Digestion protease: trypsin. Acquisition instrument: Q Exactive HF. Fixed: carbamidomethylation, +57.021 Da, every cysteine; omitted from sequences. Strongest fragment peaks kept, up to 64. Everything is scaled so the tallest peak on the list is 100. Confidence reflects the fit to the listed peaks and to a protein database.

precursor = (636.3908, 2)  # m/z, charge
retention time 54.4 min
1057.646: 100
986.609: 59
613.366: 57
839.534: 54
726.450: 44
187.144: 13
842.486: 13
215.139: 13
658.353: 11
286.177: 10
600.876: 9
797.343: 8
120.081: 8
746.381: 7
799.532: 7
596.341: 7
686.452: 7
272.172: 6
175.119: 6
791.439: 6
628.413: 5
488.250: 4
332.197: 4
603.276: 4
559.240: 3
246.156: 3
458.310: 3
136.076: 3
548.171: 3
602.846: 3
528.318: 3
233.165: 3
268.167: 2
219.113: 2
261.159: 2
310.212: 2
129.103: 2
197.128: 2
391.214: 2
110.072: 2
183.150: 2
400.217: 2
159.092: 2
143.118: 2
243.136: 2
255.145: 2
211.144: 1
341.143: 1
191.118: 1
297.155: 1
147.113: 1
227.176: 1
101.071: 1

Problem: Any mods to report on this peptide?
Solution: No, none to report.

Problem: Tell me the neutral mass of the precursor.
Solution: 1270.767 Da, calculated as (m/z − 1.00728) × 2.

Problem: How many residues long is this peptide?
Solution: 11 amino acid residues.

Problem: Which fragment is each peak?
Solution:
- y1, 175.119
- y5, 613.366
- y6, 726.450
- y7, 839.534
- y8, 986.609
- y9, 1057.646
- b2, 215.139
- b3, 286.177
- y3-NH3, 400.217
- y5-NH3, 596.341
- b2-H2O, 197.128
- b3-H2O, 268.167
- b5-H2O, 528.318
- a2, 187.144
- internal-IP-CO, 183.150
- internal-AF-CO, 191.118
- internal-IP, 211.144
- internal-AF, 219.113
- internal-II, 227.176
- internal-FI-CO, 233.165
- internal-IE, 243.136
- internal-FI, 261.159
- internal-IPV, 310.212
- internal-LAF, 332.197
- immonium F, 120.081

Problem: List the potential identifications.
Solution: TLAFIIPVIER 0.99

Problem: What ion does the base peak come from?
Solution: Peak m/z 1057.646 -> y9: the last 9 residues (AFIIPVIER), charge 1+.

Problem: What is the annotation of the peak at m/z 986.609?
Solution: The peak at m/z 986.609 is assigned to y8, which represents the last 8 residues (FIIPVIER), charge 1+.

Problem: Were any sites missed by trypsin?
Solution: Count: 0.